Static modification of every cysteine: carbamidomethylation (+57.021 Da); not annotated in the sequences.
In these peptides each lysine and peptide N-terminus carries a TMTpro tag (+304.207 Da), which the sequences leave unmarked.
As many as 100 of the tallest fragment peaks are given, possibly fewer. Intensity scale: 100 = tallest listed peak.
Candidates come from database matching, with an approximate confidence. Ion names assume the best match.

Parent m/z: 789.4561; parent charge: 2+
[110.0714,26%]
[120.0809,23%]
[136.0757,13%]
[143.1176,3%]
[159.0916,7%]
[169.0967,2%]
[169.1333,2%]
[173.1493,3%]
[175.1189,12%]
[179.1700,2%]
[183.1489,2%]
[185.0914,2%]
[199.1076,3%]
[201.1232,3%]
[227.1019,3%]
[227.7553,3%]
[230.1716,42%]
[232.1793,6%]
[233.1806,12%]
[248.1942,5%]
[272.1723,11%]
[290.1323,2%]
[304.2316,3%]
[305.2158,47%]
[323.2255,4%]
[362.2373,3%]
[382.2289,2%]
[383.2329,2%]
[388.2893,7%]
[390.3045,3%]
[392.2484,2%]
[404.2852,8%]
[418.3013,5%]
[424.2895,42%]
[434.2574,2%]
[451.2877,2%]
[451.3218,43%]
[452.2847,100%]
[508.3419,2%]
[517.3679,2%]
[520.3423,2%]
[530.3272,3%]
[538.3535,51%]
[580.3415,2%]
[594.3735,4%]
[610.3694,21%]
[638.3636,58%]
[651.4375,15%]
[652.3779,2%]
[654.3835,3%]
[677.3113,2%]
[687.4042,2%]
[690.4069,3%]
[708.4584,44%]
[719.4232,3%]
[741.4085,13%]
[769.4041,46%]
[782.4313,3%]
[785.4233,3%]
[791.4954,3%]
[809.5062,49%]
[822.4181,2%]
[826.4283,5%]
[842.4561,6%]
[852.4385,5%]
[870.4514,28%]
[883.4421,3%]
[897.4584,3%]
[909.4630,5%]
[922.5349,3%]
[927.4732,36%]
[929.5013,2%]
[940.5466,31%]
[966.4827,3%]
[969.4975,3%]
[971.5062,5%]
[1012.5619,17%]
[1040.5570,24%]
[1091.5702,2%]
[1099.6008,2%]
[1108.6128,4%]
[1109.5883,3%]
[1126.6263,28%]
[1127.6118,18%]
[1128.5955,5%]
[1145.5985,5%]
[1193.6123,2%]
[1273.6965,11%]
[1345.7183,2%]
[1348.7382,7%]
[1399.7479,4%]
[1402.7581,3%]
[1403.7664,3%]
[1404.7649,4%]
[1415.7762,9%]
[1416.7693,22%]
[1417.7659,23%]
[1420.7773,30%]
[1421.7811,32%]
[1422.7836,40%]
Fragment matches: 451.3218: y1; 538.3535: y2; 651.4375: y3; 708.4584: y4; 809.5062: y5; 940.5466: y6; 1126.6263: y7; 452.2847: b1; 638.3636: b2; 769.4041: b3; 870.4514: b4; 927.4732: b5; 1040.5570: b6; 520.3423: y2-18; 791.4954: y5-18; 922.5349: y6-18; 1108.6128: y7-18; 852.4385: b4-18; 909.4630: b5-18; 1109.5883: b7-18; 424.2895: a1; 610.3694: a2; 741.4085: a3; 842.4561: a4; 1012.5619: a6; 201.1232: int(LS); 120.0809: Imm-F; 159.0916: Imm-W; 305.2158: tag ion
Putative IDs:
1. FWMTGLSK (very strong)
Chemical formula: C62[13C]14H118N12[15N]4O17S | Theoretical neutral mass: 1576.8933 Da | Intensity explained: 61% | Protein: Folliculin (FLCN, Q8NFG4) | Protein positions: 552-559 | Measured neutral mass: 1576.898 Da | Order not shown by the fragments: none

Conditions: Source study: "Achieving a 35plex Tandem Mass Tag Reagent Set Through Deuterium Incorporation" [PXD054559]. Taxon: Homo sapiens. Enzymatic digestion was performed using trypsin. MS/MS fragmentation: HCD.